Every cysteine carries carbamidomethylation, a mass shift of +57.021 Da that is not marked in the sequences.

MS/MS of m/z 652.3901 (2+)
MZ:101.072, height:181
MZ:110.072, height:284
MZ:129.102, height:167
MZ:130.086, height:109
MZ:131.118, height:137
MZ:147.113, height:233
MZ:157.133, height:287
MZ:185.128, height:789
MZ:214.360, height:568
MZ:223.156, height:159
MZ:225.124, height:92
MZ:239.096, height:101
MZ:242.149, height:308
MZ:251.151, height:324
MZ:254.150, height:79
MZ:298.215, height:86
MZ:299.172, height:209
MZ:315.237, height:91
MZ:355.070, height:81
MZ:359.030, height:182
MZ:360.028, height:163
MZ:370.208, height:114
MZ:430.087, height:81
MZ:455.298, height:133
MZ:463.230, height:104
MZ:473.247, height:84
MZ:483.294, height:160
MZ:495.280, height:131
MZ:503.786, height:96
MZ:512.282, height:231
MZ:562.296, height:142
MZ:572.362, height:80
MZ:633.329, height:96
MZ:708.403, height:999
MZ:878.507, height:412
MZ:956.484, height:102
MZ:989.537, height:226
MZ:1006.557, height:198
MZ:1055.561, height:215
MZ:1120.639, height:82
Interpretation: IALQGIPVHEVK
Probability correct: 99%
Precursor error: -0.2 ppm
Protein match: GID complex subunit 5 (VID28, P40547)
Protein positions: 590-601
Species: Saccharomyces cerevisiae
Residues the ladder does not order: I1-A2, P7-V8, H9-V11
Labelled peaks:
101.072,Q immonium
110.072,H immonium
129.102,y1-H2O
130.086,y1-NH3
147.113,y1
157.133,a2
185.128,b2
242.149,internal LQ
298.215,b3
299.172,internal LQG
370.208,internal ALQG
455.298,a5
463.230,internal PVHE
483.294,b5
495.280,y9-NH3(2+)
503.786,y9(2+)
512.282,y4
562.296,internal PVHEV
708.403,y6
878.507,y8
989.537,y9-NH3
1006.557,y9

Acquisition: The sample originates from Saccharomyces cerevisiae. TAP pull-down on IgG magnetic beads with benzonase, SDS-PAGE, Exo1-TAP band excised, in-gel trypsin/LysC digestion; nanoLC C18 91 min gradient, Q Exactive HF-X, top20 HCD DDA. The sample: strain: VBD2070; material: meiotic cells; genotype: ndt80 deletion, Exo1-TAP, inducible CDC5; treatment: CDC5 induction; time: 8 h 15 min in meiosis (1 h 15 min after CDC5 induction); medium: sporulation medium; extract: Exo1-TAP pull-down, excised gel band. Digestion was done with trypsin. How were the spectra acquired? On Q Exactive HF-X, using HCD.